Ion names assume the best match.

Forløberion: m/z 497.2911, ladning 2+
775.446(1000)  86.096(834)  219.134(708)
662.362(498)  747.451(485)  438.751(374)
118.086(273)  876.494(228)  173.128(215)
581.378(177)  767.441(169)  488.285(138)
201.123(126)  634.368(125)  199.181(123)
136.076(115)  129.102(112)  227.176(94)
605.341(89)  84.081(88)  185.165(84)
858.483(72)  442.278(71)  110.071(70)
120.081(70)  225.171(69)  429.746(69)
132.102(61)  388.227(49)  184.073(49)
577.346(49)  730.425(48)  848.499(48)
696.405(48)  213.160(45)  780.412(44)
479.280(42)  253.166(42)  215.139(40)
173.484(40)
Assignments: 118.086 y1, 219.134 y2, 442.278 b4, 605.341 b5, 662.362 b6, 775.446 b7, 388.227 b7++, 876.494 b8, 438.751 b8++, 201.123 y2-H2O, 253.166 b2-NH3, 858.483 b8-H2O, 429.746 b8-H2O++, 577.346 a5, 634.368 a6, 747.451 a7, 848.499 a8, 488.285 parent-H2O++, 215.139 internal IT, 86.096 immonium L/I, 136.076 immonium Y
Call: RLATYGITV
Chance of being right: 0.99
Other candidates: n/a
Formula: C45H76N12O13 | Mass error: +2.2 ppm | Matched intensity: 77% | Taxon: Homo sapiens

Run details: Sampled organism(s): Homo sapiens. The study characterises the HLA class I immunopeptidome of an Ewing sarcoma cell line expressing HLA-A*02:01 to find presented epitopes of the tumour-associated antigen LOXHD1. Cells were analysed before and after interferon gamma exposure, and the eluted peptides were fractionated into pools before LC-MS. The analysis was done without digesting the sample with a protease. Measured on Orbitrap Fusion (HCD).